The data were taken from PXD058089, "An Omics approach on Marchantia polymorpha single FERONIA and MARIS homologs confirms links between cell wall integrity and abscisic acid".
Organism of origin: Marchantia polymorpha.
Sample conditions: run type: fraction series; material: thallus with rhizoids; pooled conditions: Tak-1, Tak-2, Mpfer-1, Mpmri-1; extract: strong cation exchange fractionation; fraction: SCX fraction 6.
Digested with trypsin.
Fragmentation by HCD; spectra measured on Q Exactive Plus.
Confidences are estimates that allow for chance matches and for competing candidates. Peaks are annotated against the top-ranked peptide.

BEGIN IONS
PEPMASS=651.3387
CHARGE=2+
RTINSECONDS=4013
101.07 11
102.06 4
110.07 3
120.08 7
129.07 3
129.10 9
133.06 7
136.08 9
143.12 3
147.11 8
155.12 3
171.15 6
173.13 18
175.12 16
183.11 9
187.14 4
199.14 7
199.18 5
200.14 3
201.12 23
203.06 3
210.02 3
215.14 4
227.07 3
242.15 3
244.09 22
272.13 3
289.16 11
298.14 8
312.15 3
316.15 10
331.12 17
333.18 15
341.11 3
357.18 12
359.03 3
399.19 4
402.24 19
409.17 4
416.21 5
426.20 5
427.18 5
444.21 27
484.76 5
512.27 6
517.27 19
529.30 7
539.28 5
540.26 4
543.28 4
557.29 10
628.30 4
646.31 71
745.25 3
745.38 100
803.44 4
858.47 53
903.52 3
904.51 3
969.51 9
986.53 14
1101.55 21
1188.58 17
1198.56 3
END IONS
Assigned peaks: [(101.07, "Imm-Q"), (102.06, "Imm-E"), (173.13, "a2"), (175.12, "y1"), (183.11, "b2-H2O"), (201.12, "b2"), (203.06, "int SD"), (242.15, "int QL"), (244.09, "int DQ"), (272.13, "y2-NH3"), (289.16, "y2"), (298.14, "b3-H2O"), (316.15, "b3"), (331.12, "int SDQ"), (357.18, "int DQL"), (402.24, "y3"), (416.21, "a4"), (426.20, "b4-H2O"), (427.18, "b4-NH3"), (444.21, "b4"), (484.76, "y8-H2O 2+"), (517.27, "y4"), (529.30, "a5"), (539.28, "b5-H2O"), (540.26, "b5-NH3"), (557.29, "b5"), (628.30, "y5-H2O"), (646.31, "y5"), (745.38, "y6"), (858.47, "y7"), (986.53, "y8"), (1101.55, "y9"), (1188.58, "y10")]
Candidates, best first:
- LSDQLVEDINR: 99%
Modifications: none | Chemical formula: C54H92N16O21 | Calculated mass: 1300.6623 Da | Explained intensity: 78% | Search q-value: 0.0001 | Observed mass: 1300.663 Da | Stretches of unproven order: none